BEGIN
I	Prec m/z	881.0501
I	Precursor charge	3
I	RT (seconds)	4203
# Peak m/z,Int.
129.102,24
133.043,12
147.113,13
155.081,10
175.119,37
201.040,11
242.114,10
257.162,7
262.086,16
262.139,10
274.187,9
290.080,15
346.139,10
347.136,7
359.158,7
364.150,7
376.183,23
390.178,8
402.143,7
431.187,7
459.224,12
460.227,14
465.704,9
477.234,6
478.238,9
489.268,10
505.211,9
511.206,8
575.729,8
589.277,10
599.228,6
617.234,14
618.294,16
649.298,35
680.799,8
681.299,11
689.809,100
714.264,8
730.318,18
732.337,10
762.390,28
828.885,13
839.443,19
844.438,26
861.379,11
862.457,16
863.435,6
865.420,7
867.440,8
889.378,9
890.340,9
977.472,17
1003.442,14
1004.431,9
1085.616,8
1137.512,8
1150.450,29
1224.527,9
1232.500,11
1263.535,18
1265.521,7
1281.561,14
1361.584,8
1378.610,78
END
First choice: TC[+57.0215]KDINEC[+57.0215]EIPGSC[+57.0215]SQIC[+57.0215]INDK [high]
Elemental formula: C104H173N31O41S4
Calculated monoisotopic mass: 2640.1288 Da
Intensity explained: 64%
Bonds covered: 19 of 21
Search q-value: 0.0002
Source protein: PH domain-containing protein (GEV33_004640, A0A8J6HR49)
Identified fragments:
129.102 → y1-18
133.043 → imm(C(cam))
147.113 → y1
155.081 → PG internal
242.114 → PGS internal
262.086 → b2
262.139 → y2
290.080 → EC[+57.0215] internal
359.158 → y3-17
376.183 → y3
390.178 → b3
402.143 → PGSC[+57.0215] internal
431.187 → b7(2+)
489.268 → y4
505.211 → b4
511.206 → b8(2+)
575.729 → b9(2+)
617.234 → PGSC[+57.0215]SQ internal
618.294 → b5
649.298 → y5
680.799 → b11(2+)
681.299 → y12-17(2+)
689.809 → y12(2+)
732.337 → b6
762.390 → y6
861.379 → b7
977.472 → y8
1137.512 → y9
1150.450 → b9
1224.527 → y10
1263.535 → b10
1281.561 → y11
1361.584 → y12-17
1378.610 → y12

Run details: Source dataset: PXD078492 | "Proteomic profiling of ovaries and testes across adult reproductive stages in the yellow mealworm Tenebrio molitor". Origin (species): Tenebrio molitor. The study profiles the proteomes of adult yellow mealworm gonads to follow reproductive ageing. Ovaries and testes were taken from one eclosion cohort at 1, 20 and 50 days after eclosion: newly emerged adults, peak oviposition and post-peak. Sample conditions: material: ovary; time: 1 days post-eclosion. Proteolysis: trypsin. Setup: Q Exactive HF, HCD.